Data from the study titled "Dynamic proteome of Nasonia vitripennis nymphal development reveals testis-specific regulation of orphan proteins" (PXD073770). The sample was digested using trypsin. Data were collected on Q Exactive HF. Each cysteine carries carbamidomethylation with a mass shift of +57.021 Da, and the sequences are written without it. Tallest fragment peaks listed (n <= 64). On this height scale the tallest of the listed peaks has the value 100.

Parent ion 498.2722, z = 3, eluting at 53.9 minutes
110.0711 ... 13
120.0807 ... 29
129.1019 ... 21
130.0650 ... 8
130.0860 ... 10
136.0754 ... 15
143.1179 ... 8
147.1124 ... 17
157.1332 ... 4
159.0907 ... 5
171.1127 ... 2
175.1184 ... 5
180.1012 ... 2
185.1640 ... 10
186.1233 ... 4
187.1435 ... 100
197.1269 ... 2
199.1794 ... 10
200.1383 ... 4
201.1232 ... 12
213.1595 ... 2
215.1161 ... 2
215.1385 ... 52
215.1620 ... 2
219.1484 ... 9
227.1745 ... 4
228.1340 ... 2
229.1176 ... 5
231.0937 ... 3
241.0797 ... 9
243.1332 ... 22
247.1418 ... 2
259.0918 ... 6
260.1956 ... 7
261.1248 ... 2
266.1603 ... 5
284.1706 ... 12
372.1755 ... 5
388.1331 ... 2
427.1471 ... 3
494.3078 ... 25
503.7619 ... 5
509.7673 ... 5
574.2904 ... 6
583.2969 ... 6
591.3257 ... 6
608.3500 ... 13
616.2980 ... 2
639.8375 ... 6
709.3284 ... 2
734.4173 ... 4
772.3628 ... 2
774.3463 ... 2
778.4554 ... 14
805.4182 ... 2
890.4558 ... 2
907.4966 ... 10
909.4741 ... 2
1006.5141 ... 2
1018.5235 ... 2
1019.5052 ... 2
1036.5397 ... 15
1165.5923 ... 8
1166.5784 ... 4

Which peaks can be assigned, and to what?
147.1124 is y1 +K; 284.1706 is y2 +H; 494.3078 is y4 +PL; 608.3500 is y5 +N; 778.4554 is y7 +GL; 907.4966 is y8 +E; 1036.5397 is y9 +E; 1165.5923 is y10 +E; 583.2969 is y10^2; 639.8375 is y11^2 +I; 215.1385 is b2 +TL; 772.3628 is b7; 129.1019 is y1-H2O; 130.0860 is y1-NH3; 266.1603 is y2-H2O; 591.3257 is y5-NH3; 1018.5235 is y9-H2O; 1019.5052 is y9-NH3; 509.7673 is y9-H2O^2; 574.2904 is y10-H2O^2; 197.1269 is b2-H2O; 187.1435 is a2; 143.1179 is int GL-CO; 171.1127 is int GL; 199.1794 is int LI-CO; 200.1383 is int LN-CO; 227.1745 is int LI; 228.1340 is int LN; 241.0797 is int EE-H2O; 243.1332 is int IE; 259.0918 is int EE; 372.1755 is int IEE; 388.1331 is int EEE; 110.0711 is imm(H)

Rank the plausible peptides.
TLIEEEGLNPLHK 99%